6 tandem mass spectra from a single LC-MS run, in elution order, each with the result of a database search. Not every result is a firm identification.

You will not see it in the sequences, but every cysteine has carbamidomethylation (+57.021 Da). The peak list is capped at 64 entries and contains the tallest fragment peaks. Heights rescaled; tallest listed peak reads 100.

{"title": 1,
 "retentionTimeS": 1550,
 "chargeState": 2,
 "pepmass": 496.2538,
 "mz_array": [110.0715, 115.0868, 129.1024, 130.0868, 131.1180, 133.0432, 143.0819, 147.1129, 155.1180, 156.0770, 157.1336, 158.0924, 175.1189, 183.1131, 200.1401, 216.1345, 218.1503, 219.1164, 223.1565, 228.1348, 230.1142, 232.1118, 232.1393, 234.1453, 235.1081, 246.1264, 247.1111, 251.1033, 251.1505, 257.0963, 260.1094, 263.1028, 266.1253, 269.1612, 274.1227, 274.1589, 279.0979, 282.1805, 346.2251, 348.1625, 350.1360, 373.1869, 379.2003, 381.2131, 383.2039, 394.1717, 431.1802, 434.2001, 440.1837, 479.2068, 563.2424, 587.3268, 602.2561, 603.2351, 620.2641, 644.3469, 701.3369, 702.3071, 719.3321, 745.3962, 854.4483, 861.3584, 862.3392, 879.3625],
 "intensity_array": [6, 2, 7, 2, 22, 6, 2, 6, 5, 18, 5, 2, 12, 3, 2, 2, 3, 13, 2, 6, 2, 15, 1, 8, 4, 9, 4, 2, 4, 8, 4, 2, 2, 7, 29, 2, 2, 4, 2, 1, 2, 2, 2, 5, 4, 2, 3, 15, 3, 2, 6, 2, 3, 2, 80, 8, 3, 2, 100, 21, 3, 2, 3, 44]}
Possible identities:
- M(ox)VTGGANLGR (uncertain)
Fragment ions:
158.0924: y1-NH3
175.1189: y1
183.1131: b2-CH4SO
219.1164: a2
232.1393: y2
247.1111: b2
348.1625: b3
587.3268: y6
644.3469: y7
745.3962: y8

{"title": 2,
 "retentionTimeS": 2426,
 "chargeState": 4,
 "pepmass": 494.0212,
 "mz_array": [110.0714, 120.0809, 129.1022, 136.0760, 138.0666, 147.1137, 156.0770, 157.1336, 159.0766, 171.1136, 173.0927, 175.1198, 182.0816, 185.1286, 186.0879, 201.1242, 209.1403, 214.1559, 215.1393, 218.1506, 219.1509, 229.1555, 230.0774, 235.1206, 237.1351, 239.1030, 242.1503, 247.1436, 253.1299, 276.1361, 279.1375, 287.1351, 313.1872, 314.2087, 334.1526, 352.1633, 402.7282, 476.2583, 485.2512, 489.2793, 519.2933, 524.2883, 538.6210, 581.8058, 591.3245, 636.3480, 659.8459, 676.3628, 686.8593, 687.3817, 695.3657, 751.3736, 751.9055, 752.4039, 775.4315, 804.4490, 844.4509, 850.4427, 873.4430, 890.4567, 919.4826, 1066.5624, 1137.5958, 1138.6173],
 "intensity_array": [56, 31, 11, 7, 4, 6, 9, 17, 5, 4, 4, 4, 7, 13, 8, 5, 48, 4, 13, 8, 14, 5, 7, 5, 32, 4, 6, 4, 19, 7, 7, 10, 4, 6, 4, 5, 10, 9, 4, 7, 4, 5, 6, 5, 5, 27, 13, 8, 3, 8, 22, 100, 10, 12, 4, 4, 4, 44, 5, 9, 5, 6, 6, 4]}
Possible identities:
- IATGQIAGVDKDGRPLQPH (secure)
Mods: none
Molecular formula: C85H141N27O27
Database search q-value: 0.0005
Fragment ions:
110.0714: imm(H)
138.0666: y1-H2O
156.0770: y1
157.1336: a2
185.1286: b2
235.1206: y2-H2O
242.1503: int. IAG
253.1299: y2
287.1351: int. TGQ
313.1872: int. QIA
402.7282: y7++
524.2883: y9++
581.8058: y10++
591.3245: y5
659.8459: y12++
686.8593: y13-NH3++
695.3657: y13++
751.9055: y14++
752.4039: y14++ M+1
804.4490: y7
844.4509: y16++
919.4826: y8

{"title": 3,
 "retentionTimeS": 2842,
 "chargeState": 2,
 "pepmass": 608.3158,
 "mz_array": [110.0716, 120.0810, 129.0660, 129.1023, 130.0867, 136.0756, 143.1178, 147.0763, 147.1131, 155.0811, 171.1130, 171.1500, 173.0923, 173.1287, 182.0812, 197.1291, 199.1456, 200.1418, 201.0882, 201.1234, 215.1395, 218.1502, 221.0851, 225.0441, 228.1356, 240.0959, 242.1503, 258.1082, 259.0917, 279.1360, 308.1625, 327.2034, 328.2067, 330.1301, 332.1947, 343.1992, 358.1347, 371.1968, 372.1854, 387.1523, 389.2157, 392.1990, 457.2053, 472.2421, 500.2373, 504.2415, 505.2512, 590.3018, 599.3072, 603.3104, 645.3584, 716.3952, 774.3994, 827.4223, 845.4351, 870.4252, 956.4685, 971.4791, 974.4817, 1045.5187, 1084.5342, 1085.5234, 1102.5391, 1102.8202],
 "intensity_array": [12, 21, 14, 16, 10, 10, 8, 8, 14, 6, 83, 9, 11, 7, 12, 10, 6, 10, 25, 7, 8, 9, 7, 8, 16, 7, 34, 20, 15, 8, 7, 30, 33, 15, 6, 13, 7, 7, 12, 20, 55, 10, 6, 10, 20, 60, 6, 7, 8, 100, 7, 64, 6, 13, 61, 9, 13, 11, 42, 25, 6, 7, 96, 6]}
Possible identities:
- IGAEEIVDGNAK (secure)
Mods: none
Molecular formula: C51H86N14O20
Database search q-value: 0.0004
Fragment ions:
129.0660: int. GA
129.1023: y1-H2O
130.0867: y1-NH3
143.1178: a2
147.1131: y1
171.1130: b2
173.0923: int. AE-CO
200.1418: y2-H2O
201.0882: int. AE
201.1234: y2-NH3
218.1502: y2
242.1503: b3
258.1082: int. GAE
259.0917: int. EE
330.1301: int. AEE
332.1947: y3
343.1992: a4
358.1347: int. DGNA
371.1968: b4
372.1854: y4-NH3
387.1523: int. GAEE
389.2157: y4
472.2421: a5
500.2373: b5
504.2415: y5
599.3072: precursor-H2O++
603.3104: y6
716.3952: y7
827.4223: b8
845.4351: y8
956.4685: y9-H2O
974.4817: y9
1045.5187: y10
1084.5342: y11-H2O
1085.5234: y11-NH3
1102.5391: y11

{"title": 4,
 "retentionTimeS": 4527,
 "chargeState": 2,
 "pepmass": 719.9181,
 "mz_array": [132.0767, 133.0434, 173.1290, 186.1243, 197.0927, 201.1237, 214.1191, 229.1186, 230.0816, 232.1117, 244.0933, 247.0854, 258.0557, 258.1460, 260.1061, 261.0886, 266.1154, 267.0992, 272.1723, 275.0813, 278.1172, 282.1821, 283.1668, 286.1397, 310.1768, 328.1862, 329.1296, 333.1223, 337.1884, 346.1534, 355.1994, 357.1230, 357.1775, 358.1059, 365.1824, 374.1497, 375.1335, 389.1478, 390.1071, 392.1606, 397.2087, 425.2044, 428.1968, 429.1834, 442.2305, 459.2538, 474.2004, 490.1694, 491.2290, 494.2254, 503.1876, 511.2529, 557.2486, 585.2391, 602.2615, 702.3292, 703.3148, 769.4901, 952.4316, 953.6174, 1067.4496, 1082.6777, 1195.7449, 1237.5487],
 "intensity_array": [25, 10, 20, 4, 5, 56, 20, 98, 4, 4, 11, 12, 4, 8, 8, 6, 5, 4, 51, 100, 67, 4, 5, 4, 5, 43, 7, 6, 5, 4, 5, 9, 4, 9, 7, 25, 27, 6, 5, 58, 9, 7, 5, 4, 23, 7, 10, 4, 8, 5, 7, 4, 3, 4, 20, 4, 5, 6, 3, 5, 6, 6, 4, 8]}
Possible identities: no reliable match

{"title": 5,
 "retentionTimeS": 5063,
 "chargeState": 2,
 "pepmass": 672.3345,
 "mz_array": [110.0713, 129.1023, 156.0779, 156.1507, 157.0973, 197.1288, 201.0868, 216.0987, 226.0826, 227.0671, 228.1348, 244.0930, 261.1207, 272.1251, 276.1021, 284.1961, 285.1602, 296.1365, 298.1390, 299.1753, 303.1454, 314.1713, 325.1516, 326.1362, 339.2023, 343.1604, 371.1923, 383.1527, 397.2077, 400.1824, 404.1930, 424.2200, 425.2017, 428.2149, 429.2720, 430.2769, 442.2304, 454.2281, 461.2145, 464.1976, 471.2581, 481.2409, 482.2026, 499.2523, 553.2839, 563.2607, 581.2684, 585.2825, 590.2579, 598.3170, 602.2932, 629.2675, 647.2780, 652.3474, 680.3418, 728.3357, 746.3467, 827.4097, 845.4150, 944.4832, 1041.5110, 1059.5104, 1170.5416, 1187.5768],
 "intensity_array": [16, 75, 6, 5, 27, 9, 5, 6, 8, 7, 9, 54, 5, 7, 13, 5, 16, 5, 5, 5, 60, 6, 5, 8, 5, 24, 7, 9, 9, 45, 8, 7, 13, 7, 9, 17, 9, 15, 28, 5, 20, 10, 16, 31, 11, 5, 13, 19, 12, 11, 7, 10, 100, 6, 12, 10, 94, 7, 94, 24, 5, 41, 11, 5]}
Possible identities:
- GVQDVVVGEGTHF (secure)
Mods: none
Molecular formula: C59H90N16O20
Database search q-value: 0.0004
Fragment ions:
110.0713: imm(H)
129.1023: a2
157.0973: b2
216.0987: int. QD-CO
228.1348: int. VQ
244.0930: int. QD
296.1365: int. GTH
303.1454: y2
314.1713: int. DVV
343.1604: int. VQD
383.1527: b4-NH3
400.1824: b4
404.1930: y3
442.2304: int. VQDV
461.2145: y4
471.2581: a5
481.2409: b5-H2O
499.2523: b5
585.2825: y11-H2O++
590.2579: y5
598.3170: b6
629.2675: y6-H2O
647.2780: y6
728.3357: y7-H2O
746.3467: y7
827.4097: y8-H2O
845.4150: y8
944.4832: y9
1059.5104: y10
1170.5416: y11-NH3
1187.5768: y11

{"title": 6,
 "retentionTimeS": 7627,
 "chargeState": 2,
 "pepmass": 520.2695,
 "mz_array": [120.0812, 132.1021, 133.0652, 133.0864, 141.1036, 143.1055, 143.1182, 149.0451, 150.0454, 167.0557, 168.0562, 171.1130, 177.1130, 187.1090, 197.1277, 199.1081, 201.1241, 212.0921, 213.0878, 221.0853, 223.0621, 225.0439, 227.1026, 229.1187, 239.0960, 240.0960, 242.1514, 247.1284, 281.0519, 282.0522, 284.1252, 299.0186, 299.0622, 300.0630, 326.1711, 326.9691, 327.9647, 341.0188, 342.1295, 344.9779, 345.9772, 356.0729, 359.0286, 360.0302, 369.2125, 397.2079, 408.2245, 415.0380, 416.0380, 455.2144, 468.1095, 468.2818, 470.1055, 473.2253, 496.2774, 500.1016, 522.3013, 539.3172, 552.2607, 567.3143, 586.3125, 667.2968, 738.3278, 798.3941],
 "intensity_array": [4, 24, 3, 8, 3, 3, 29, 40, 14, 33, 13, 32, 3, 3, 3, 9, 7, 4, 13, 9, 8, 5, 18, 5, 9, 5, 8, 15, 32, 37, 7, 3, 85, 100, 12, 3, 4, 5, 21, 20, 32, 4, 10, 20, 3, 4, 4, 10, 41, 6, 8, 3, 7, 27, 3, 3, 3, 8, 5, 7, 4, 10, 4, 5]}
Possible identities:
- GLAPDLPEDL (secure)
Mods: none
Molecular formula: C46H74N10O17
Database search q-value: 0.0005
Fragment ions:
132.1021: y1
143.1182: a2
171.1130: b2
229.1187: y2-H2O
242.1514: b3
247.1284: y2
455.2144: y4-H2O
473.2253: y4
539.3172: a6
567.3143: b6
586.3125: y5
798.3941: y7

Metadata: This sample is of Danio rerio origin. Zebrafish carrying CRISPR knockout alleles of naa80, the actin N-terminal acetyltransferase, were used to test whether Naa80 acetylates actins in vivo. Skeletal muscle, heart and gut from wild-type, heterozygous and homozygous (two allele) adult fish were analysed by shotgun proteomics to read actin N-terminal acetylation status. Recorded for this sample: material: gut; genotype: wild type. Digestion protease: trypsin. Instrument: Orbitrap Exploris 480 (fragmentation by HCD).